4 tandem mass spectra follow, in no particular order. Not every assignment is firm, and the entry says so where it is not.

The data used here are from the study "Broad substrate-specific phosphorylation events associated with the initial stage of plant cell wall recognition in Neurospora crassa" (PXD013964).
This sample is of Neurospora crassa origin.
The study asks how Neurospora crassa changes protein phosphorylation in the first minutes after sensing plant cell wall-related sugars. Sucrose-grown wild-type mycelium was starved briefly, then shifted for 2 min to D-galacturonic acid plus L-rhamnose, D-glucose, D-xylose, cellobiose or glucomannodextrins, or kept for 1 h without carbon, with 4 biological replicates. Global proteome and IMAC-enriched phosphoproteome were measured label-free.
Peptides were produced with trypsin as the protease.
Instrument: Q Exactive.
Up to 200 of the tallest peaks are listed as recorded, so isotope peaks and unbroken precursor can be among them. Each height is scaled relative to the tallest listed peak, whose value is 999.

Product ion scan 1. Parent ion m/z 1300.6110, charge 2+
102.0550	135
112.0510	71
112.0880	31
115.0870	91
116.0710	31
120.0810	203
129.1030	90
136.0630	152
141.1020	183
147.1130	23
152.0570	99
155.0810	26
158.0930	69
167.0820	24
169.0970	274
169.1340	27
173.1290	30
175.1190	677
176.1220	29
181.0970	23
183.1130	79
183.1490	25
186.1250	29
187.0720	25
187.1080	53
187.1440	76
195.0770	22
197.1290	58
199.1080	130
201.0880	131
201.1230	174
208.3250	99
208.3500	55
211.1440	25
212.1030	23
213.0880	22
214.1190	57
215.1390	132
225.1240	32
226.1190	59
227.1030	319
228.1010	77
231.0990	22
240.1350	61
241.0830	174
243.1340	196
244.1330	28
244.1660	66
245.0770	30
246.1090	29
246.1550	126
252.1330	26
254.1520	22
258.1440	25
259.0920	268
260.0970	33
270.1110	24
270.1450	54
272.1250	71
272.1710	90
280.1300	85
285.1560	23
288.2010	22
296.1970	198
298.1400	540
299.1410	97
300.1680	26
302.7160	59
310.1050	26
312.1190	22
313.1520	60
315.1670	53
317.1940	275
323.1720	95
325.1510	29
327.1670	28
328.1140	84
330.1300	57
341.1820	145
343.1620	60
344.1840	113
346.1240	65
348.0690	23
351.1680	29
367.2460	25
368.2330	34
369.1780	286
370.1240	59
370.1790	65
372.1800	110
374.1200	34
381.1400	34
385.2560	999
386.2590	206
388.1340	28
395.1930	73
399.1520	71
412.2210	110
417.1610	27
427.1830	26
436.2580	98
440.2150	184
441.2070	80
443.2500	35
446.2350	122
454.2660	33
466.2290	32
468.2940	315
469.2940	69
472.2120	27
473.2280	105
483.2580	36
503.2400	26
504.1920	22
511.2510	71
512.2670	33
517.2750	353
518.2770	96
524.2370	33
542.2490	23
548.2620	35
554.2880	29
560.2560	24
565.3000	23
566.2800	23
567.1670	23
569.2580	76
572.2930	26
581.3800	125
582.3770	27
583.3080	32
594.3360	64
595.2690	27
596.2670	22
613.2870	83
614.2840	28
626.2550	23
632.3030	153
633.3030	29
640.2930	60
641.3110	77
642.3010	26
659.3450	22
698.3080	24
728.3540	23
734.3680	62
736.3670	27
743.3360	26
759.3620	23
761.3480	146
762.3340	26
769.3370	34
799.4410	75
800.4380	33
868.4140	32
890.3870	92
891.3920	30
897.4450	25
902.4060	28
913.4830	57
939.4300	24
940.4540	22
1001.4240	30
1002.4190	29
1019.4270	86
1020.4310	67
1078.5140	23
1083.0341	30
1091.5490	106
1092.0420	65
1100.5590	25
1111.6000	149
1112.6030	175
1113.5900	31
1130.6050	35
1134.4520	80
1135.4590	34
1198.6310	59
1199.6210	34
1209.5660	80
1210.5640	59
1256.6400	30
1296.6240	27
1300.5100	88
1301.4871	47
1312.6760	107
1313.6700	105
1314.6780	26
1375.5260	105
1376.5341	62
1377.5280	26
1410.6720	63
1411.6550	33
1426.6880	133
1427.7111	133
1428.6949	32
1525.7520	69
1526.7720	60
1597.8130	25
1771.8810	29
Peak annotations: 175.1190 (y1 +R), 288.2010 (y2 +I), 385.2560 (y3 +P), 1209.5660 (y10), 201.1230 (b2 +VT), 443.2500 (b4 +IE), 572.2930 (b5 +E), 158.0930 (y1-NH3), 367.2460 (y3-H2O), 368.2330 (y3-NH3), 468.2940 (y4-H3PO4), 548.2620 (y4-H2O), 581.3800 (y5-H3PO4), 1111.6000 (y10-H3PO4), 1198.6310 (y11-H3PO4), 1312.6760 (y13-H3PO4), 183.1130 (b2-H2O), 296.1970 (b3-H2O), 554.2880 (b5-H2O), 641.3110 (b6-H2O), 173.1290 (a2), 240.1350 (int. SAV-H2O), 246.1090 (int. SAS), 258.1440 (int. SAV), 285.1560 (int. AVN), 313.1520 (int. PTN), 328.1140 (int. EES-H2O), 343.1620 (int. GSPT), 344.1840 (int. TIE), 346.1240 (int. EES), 417.1610 (int. EESA), 473.2280 (int. TIEE), 102.0550 (immonium E), 112.0880 (immonium R-NH3), 176.1220 (y1+i), 386.2590 (y3+i), 469.2940 (y4-H3PO4+i), 1112.6030 (y10-H3PO4+i), 1210.5640 (y10+i), 1313.6700 (y13-H3PO4+i), 1314.6780 (y13-H3PO4+2i)
Peptide candidates: {"VTIEESASSAVNGGSPTNSMLT(ph)PIR picked at isotope +2": "98%"}
Mods: phosphorylation on T22
Explained intensity: 31%
Observed mass: 2599.207 Da (M+2 peak)
Order not shown by the fragments: V1-T2, I3-E4, S6-S15, P16-T22

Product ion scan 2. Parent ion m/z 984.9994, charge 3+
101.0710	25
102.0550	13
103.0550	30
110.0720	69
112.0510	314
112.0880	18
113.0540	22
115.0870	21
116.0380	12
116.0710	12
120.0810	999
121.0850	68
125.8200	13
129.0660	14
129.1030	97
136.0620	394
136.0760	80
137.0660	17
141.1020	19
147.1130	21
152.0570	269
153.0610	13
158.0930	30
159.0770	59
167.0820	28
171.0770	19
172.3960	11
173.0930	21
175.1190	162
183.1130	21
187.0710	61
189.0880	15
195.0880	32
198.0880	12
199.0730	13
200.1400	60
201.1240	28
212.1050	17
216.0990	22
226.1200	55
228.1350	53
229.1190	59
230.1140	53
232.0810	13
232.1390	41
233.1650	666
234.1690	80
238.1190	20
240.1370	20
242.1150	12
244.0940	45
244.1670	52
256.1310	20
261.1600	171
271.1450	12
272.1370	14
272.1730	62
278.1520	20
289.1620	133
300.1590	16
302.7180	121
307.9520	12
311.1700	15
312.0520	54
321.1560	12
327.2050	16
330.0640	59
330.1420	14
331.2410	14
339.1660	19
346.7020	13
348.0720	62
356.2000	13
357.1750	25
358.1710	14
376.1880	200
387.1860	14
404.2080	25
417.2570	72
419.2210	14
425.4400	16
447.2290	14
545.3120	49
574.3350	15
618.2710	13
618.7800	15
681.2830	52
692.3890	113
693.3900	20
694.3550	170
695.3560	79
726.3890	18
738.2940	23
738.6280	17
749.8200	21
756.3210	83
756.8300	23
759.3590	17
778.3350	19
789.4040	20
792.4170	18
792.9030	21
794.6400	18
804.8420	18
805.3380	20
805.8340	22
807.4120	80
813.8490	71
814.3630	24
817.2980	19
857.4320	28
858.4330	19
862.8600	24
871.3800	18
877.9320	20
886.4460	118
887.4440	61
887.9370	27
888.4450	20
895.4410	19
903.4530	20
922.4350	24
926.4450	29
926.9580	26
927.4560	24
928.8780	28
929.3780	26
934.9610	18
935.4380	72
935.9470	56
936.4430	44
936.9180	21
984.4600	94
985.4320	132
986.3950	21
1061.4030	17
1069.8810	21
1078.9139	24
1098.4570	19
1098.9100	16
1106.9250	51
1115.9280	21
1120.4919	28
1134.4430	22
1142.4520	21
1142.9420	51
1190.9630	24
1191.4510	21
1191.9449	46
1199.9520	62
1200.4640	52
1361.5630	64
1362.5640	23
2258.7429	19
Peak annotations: 175.1190 (y1 +R), 232.1390 (y2 +G), 289.1620 (y3 +G), 417.2570 (y4 +K), 545.3120 (y5 +Q), 692.3890 (y6 +F), 346.7020 (y6²⁺), 807.4120 (y7 +D), 404.2080 (y7²⁺), 922.4350 (y8 +D), 261.1600 (b2 +FL), 376.1880 (b3 +D), 447.2290 (b4 +A), 158.0930 (y1-NH3), 272.1370 (y3-NH3), 789.4040 (y7-H2O), 1120.4919 (y10-H3PO4), 618.2710 (y11-H3PO4²⁺), 358.1710 (b3-H2O), 233.1650 (a2), 129.0660 (int. AG), 159.0770 (int. DA-CO), 187.0710 (int. DA), 195.0880 (int. GH), 201.1240 (int. LD-CO), 229.1190 (int. LD), 244.0940 (int. DAG), 357.1750 (int. LDAG), 101.0710 (immonium Q), 102.0550 (immonium E), 110.0720 (immonium H), 112.0880 (immonium R-NH3), 120.0810 (immonium F), 121.0850 (immonium F+i), 234.1690 (a2+i), 693.3900 (y6+i)
Peptide candidates: {"FLDAGDS(ph)DDDAGHGS(ph)DS(ph)EDDFQKGGR": "60%", "none of these": "40%"}
Observed mass: 2951.976 Da

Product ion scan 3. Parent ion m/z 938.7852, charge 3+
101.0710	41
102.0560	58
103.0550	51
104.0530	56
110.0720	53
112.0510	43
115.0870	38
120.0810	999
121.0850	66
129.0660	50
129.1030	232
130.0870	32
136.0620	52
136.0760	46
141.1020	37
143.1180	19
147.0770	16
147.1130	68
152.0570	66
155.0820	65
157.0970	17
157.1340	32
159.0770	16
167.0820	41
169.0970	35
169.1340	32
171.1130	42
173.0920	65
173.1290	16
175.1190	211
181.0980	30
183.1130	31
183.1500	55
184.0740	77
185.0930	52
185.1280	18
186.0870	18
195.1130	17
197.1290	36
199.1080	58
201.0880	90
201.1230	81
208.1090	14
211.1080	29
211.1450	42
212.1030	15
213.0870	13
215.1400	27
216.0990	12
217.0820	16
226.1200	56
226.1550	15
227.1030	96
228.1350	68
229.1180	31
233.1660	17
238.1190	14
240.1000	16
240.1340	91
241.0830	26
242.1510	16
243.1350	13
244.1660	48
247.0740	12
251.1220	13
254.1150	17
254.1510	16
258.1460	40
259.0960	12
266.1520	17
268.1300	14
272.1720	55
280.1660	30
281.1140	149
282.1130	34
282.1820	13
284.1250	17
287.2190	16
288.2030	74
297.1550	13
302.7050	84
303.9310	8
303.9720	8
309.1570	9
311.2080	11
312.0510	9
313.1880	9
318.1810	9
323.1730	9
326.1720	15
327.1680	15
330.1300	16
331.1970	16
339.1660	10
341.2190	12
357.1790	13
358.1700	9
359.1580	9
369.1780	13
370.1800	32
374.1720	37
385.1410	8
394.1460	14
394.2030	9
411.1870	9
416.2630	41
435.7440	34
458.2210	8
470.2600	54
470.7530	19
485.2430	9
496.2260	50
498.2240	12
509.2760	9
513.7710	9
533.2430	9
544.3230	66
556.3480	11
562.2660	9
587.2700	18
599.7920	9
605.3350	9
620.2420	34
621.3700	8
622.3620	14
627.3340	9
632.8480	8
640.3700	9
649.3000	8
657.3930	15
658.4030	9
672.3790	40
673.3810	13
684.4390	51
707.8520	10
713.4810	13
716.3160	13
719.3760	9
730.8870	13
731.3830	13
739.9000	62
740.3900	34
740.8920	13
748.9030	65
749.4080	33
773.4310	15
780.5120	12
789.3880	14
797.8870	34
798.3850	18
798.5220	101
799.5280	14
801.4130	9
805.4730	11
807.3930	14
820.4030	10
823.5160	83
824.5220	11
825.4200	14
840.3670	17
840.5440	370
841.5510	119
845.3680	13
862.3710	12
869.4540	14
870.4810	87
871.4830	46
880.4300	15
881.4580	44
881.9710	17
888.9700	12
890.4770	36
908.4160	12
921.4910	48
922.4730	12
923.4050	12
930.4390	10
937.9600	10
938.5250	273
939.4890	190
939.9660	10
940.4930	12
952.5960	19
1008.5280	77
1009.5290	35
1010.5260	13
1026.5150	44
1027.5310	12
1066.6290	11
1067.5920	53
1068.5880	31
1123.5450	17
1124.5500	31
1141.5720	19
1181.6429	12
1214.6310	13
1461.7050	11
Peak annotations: 175.1190 (y1 +R), 288.2030 (y2 +I), 416.2630 (y3 +Q), 544.3230 (y4 +Q), 672.3790 (y5 +Q), 773.4310 (y6 +T), 870.4810 (y7 +P), 435.7440 (y7²⁺), 556.3480 (b5), 657.3930 (b6 +T), 470.2600 (y8-H3PO4²⁺), 513.7710 (y9-H3PO4²⁺), 1141.5720 (y10-H3PO4), 226.1550 (b4-H2O²⁺), 640.3700 (b6-NH3), 309.1570 (int. PTQ-H2O), 327.1680 (int. PTQ), 341.2190 (int. LNL), 358.1700 (int. TQQ), 374.1720 (int. PEF), 394.1460 (int. FMD), 411.1870 (int. PSPE), 620.2420 (int. PEFMD), 101.0710 (immonium Q), 102.0560 (immonium E), 104.0530 (immonium M), 120.0810 (immonium F), 121.0850 (immonium F+i), 673.3810 (y5+i), 871.4830 (y7+i)
Peptide candidates: {"KLNLSTPSPEFMDIDSS(ph)PTQQQIR picked at isotope +2": "60%", "KLNLSTPSPEFMDIDS(ph)SPTQQQIR picked at isotope +2": "25%", "none of these": "15%"}
Observed mass: 2813.334 Da (M+2 peak)

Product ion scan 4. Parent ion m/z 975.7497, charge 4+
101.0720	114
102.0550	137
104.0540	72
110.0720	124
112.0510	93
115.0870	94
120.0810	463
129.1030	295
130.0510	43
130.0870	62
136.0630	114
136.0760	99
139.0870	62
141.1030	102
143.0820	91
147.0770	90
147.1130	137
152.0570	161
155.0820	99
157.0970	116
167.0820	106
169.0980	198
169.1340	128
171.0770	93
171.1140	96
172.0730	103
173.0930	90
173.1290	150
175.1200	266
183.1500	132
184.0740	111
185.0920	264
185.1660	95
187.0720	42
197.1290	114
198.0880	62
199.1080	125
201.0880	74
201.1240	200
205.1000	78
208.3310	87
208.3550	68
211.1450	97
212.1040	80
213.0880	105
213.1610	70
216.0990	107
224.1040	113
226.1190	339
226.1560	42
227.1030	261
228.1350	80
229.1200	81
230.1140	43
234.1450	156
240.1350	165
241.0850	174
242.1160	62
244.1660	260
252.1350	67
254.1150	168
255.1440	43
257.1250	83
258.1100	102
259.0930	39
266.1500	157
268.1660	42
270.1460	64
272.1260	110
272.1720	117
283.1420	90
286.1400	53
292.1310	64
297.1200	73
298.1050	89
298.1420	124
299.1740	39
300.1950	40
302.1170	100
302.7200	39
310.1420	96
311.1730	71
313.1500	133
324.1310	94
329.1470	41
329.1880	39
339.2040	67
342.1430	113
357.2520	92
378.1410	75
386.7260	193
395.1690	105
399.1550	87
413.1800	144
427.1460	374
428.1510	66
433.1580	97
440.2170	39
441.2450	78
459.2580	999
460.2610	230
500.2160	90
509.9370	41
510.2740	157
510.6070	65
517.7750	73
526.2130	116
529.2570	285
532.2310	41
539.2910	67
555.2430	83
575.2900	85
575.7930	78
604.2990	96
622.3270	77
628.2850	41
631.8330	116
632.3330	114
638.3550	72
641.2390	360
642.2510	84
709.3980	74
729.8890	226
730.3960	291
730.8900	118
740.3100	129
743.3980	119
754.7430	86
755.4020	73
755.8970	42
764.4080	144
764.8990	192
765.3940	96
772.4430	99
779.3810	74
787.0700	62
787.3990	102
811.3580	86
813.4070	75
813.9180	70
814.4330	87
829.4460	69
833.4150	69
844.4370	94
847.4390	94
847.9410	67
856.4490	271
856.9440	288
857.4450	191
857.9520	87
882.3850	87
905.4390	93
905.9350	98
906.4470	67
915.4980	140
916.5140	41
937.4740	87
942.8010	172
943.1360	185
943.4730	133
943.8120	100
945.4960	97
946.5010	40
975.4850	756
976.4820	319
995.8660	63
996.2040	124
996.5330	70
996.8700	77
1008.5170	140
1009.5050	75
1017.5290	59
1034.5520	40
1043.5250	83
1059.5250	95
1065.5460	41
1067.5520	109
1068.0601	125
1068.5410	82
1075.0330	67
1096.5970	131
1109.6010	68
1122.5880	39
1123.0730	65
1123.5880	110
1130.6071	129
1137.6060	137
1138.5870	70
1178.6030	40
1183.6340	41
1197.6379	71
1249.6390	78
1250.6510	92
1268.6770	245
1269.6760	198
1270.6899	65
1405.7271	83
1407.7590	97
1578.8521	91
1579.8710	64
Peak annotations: 147.1130 (y1 +K), 234.1450 (y2 +S), 459.2580 (y4 +PQ), 829.4460 (y8), 1096.5970 (y11 +PAV), 1197.6379 (y12 +T), 1578.8521 (y16), 995.8660 (y29³⁺), 172.0730 (b2 +GN), 129.1030 (y1-H2O), 130.0870 (y1-NH3), 173.0930 (y3-NH3²⁺), 441.2450 (y4-H2O), 342.1430 (b4-H2O), 413.1800 (b5-H2O), 500.2160 (b6-H2O), 101.0720 (immonium Q), 102.0550 (immonium E), 460.2610 (y4+i), 996.2040 (y29³⁺+i), 996.5330 (y29³⁺+2i), 996.8700 (y29³⁺+3i)
Peptide candidates: {"GNSTASTT(ph)LPIQQRPATATTNKPNGITPAVAEAVPQSK picked at isotope +2": "15%", "GNS(ph)TASTTLPIQQRPATATTNKPNGITPAVAEAVPQSK picked at isotope +2": "10%", "GNST(ph)ASTTLPIQQRPATATTNKPNGITPAVAEAVPQSK picked at isotope +2": "10%", "GNSTAS(ph)TTLPIQQRPATATTNKPNGITPAVAEAVPQSK picked at isotope +2": "5%", "none of these": "60%"}
Observed mass: 3898.970 Da (M+2 peak)